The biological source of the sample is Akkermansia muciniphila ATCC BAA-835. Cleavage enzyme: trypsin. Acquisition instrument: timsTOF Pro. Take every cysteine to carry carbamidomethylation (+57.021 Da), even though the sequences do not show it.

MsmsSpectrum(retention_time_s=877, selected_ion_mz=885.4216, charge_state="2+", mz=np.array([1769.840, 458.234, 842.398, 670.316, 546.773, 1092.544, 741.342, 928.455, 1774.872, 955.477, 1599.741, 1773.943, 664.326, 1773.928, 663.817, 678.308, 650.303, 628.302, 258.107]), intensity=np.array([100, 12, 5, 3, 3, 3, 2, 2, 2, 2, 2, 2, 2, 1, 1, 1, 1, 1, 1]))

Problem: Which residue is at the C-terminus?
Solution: R (arginine).

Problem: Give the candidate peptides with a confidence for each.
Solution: GISADAYHLTAPDPEGR
Assignment confidence: 0.99

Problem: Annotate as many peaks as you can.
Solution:
1769.840,parent
458.234,y4
842.398,y8
670.316,y6
546.773,y10²⁺
1092.544,y10
741.342,y7
928.455,b9
955.477,y9
1599.741,y15
663.817,y12²⁺
678.308,b7
628.302,y11²⁺
258.107,internal ADA

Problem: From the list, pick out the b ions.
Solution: b7 and b9.